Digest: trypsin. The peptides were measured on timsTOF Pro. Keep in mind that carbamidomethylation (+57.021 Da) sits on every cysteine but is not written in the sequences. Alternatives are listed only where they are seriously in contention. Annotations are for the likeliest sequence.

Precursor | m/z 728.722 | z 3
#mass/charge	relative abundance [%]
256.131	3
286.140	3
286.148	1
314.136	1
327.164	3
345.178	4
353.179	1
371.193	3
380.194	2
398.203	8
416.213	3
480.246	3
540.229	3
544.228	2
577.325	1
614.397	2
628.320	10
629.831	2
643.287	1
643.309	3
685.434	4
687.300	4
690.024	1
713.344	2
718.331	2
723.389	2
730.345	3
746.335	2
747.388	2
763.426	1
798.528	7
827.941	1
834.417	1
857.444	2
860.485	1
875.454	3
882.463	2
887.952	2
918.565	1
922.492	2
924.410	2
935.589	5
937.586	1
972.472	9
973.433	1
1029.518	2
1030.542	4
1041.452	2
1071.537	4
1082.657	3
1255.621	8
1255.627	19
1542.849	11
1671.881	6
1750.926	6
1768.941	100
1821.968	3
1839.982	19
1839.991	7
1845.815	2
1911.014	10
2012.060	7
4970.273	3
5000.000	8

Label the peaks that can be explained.
614.397 [y5]; 685.434 [y6]; 798.528 [y7]; 935.589 [y8]; 1082.657 [y9]; 1542.849 [y13]; 1671.881 [y14]; 1768.941 [y15]; 1839.982 [y16]; 1911.014 [y17]; 2012.060 [y18]; 345.178 [b4]; 416.213 [b5]; 918.565 [y8-NH3]; 763.426 [y13-NH3++]; 827.941 [y14-NH3++]; 1750.926 [y15-H2O]; 1821.968 [y16-H2O]; 256.131 [b3-H2O]; 327.164 [b4-H2O]; 398.203 [b5-H2O]; 314.136 [internal PES]; 540.229 [internal PESPE]; 687.300 [internal PESPEF]

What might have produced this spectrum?
TATAAPESPEFFHLANLIVR, 0.99

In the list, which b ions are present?
b4 and b5.

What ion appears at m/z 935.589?
Identity of m/z 935.589: y8 - the last 8 residues (HLANLIVR), charge 1+.

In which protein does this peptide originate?
NAD(P)(+)--arginine ADP-ribosyltransferase (EDS130_LOCUS31919, A0A815FJ12, Adineta ricciae), residues 222 to 241 (not unique: other genes encoding it, 1).

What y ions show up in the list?
y5, y6, y7, y8, y9, y13, y14, y15, y16, y17 and y18.